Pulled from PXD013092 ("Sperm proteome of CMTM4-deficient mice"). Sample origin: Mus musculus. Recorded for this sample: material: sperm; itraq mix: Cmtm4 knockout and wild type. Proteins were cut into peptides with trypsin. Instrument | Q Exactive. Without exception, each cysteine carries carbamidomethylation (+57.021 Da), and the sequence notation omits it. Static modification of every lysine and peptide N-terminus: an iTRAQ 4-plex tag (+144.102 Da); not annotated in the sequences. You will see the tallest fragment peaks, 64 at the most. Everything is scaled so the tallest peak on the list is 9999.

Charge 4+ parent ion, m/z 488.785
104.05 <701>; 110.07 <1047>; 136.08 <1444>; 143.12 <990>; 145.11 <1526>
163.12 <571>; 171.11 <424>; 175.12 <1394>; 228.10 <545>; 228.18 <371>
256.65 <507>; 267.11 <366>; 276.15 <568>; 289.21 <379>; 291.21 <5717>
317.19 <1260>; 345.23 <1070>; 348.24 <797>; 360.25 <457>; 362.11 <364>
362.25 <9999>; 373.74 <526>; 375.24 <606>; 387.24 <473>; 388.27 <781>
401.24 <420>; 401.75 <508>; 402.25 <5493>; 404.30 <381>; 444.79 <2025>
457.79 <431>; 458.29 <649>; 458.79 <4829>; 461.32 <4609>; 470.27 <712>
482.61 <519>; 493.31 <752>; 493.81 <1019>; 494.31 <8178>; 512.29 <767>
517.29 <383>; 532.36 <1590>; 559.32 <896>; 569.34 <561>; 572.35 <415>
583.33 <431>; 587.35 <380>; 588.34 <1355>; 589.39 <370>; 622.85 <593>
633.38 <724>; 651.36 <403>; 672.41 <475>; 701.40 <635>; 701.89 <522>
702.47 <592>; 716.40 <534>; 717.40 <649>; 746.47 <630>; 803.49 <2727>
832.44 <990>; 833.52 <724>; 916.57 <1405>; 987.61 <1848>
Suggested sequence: KSEIGIAMGSGTAVAK [almost certain, 99%]
Monoisotopic mass: 1951.1138 Da
Cleavages seen: 10 of 15
Source protein: Sarcoplasmic/endoplasmic reticulum calcium ATPase 2 (Atp2a2, O55143)
Assignments: immonium M = 104.05, internal-IG-CO = 143.12, whole tag = 145.11, internal-IG = 171.11, y(1) = 291.21, b(3)++ = 317.19, y(2)-NH3 = 345.23, y(2) = 362.25, b(4)++ = 373.74, b(5)++ = 402.25, b(6)++ = 458.79, y(3) = 461.32, b(7)++ = 494.31, y(4) = 532.36, b(9)++ = 588.34, b(10)-H2O++ = 622.85, b(3) = 633.38, b(11)-H2O++ = 651.36, b(12)-H2O++ = 701.89, b(4) = 746.47, b(5) = 803.49, b(6) = 916.57, b(7) = 987.61